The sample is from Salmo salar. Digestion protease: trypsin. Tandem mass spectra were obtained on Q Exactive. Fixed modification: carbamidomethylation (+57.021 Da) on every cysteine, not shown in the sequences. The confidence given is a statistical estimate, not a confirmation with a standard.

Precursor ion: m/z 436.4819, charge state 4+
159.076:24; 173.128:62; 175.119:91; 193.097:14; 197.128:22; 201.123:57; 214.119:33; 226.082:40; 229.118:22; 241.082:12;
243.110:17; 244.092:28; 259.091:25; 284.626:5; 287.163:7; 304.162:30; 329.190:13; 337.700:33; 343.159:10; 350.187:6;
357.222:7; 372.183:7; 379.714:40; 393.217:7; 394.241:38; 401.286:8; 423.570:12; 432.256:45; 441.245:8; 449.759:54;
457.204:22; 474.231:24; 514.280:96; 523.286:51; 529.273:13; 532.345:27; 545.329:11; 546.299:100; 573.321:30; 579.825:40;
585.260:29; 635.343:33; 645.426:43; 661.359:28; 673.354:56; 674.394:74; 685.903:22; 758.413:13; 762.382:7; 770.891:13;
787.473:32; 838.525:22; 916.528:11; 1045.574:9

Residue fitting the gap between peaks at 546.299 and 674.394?
Gap: 128.095 | Match: lysine (K) | Residue mass: 128.095

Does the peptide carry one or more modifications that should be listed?
No, nothing to report.

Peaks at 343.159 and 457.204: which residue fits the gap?
The two peaks differ by 114.045; this matches asparagine (N), residue mass 114.043.

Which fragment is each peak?
y1: 175.119
b2: 214.119
internal-NE-H2O: 226.082
internal-EE-H2O: 241.082
internal-NQ: 243.110
internal-NE: 244.092
internal-EE: 259.091
y2: 304.162
y5-NH3²⁺: 329.190
y5²⁺: 337.700
b3: 343.159
y6²⁺: 394.241
y3: 432.256
y7-H2O²⁺: 449.759
b4: 457.204
y8-H2O²⁺: 514.280
y8²⁺: 523.286
y4-NH3: 529.273
y4: 546.299
y9²⁺: 579.825
b5: 585.260
y10-NH3²⁺: 635.343
y5: 674.394
y6: 787.473
y7: 916.528
y8: 1045.574

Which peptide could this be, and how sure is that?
{"VNENQLEELKNKER": "99%"}